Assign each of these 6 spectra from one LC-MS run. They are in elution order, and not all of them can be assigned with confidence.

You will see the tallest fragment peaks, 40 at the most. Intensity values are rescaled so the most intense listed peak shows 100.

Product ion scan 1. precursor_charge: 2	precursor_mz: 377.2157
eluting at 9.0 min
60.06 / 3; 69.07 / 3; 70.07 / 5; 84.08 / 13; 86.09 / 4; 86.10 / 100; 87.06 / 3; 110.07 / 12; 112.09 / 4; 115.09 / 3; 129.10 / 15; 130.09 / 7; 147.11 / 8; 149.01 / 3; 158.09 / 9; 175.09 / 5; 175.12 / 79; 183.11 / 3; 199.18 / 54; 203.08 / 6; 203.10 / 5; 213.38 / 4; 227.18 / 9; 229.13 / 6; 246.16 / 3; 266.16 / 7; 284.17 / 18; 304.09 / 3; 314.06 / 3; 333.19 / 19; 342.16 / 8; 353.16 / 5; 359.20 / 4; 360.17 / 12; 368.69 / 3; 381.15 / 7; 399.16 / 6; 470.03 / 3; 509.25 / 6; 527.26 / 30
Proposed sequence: IIAGDHK (prob. 40%)
Marked peaks: K-NH3 immonium (84.08), L/I immonium (86.10), H immonium (110.07), y1-H2O (129.10), y1-NH3 (130.09), y1 (147.11), a2 (199.18), b2 (227.18), y2-H2O (266.16), y2 (284.17), internal AGDH (381.15), y5-H2O (509.25), y5 (527.26)

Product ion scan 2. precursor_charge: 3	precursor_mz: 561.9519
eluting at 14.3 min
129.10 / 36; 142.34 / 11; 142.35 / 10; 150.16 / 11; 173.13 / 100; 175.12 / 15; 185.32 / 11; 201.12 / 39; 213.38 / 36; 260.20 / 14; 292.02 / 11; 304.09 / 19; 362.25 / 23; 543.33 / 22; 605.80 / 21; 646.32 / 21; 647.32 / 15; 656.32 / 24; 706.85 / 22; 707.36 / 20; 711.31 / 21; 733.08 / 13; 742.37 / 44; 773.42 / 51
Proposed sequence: SLATTGGHADPTNGTRK (prob. 90%)
Marked peaks: y1-H2O (129.10), a2 (173.13), b2 (201.12), y12^2+ (605.80), y13-H2O^2+ (647.32), y13^2+ (656.32), y14^2+ (706.85), y15^2+ (742.37), y7 (773.42)

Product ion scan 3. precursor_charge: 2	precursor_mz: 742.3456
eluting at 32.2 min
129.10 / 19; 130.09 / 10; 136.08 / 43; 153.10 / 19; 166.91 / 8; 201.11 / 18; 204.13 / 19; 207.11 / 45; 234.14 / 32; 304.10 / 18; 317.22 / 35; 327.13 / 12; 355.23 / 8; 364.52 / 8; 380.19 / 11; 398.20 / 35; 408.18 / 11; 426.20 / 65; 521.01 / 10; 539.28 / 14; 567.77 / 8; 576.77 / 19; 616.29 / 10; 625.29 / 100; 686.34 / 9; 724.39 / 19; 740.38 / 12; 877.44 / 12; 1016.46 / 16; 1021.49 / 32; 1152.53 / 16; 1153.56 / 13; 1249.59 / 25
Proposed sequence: AYPMGSHYLTESK (prob. 95%)
Marked peaks: y1-H2O (129.10), y1-NH3 (130.09), Y immonium (136.08), a2 (207.11), y2 (234.14), y10-H2O^2+ (567.77), y10^2+ (576.77), y11-H2O^2+ (616.29), y11^2+ (625.29), y6 (740.38), y7 (877.44), y9 (1021.49), y10 (1152.53), y11 (1249.59)

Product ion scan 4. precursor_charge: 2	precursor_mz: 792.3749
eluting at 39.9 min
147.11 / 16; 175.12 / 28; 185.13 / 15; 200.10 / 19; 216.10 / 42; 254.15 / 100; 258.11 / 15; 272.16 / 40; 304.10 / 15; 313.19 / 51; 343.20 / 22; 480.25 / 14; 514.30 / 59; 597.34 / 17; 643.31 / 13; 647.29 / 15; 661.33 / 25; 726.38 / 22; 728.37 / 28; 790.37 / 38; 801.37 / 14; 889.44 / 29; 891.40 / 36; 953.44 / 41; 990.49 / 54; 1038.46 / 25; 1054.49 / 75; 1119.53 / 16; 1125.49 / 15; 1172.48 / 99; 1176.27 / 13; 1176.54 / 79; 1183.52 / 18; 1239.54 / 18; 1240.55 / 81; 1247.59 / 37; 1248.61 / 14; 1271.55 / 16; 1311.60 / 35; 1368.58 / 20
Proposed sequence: QAIVPSEEDNYYR (prob. 45%)
Marked peaks: y1 (175.12), b2 (200.10), b3 (313.19), y9 (1172.48), y10 (1271.55)

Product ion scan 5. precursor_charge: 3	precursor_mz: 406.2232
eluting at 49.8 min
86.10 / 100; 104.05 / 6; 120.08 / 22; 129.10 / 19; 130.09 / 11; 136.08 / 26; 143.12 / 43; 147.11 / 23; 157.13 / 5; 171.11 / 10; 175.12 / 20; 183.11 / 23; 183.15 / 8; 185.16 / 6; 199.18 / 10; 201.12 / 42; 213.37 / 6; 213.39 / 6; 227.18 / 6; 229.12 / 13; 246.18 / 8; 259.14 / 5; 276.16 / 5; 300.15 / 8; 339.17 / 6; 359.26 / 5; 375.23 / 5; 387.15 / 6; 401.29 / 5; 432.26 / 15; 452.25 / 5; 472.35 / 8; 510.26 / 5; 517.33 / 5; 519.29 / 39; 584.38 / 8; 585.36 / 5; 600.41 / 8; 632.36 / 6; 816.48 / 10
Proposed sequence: EAIVDAVSGVTR (prob. 95%)
Marked peaks: L/I immonium (86.10), y1 (175.12), y2-NH3 (259.14), y2 (276.16), y3 (375.23), y4 (432.26), y9^2+ (452.25), b5-H2O (510.26), y5 (519.29)

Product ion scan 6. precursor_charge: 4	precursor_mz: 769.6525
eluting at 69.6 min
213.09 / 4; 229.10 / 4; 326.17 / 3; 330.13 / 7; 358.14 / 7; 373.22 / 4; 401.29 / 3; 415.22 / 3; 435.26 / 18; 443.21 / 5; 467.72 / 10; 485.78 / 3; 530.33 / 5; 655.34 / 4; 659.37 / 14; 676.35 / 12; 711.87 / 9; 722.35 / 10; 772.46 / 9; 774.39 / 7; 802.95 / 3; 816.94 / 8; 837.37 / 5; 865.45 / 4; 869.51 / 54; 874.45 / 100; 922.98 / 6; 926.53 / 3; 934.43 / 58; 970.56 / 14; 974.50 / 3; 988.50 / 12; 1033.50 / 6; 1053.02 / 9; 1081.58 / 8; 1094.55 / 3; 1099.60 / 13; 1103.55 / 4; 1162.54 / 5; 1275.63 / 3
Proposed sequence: unassigned

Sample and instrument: Taxon: Maribacter sp. MAR_2009_72. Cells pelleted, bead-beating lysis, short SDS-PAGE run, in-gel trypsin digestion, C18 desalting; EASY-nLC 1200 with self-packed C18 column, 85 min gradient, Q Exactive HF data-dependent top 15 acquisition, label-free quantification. Sample details: strain: MAR_2009_72 (DSM 29384); material: cells; medium: HaHa_100V with 0.3 g/L casamino acids; treatment: galactose; dose: 2 g/L; time: harvest at OD600 0.25. Proteolysis was carried out with trypsin. Acquisition: HCD on Q Exactive HF.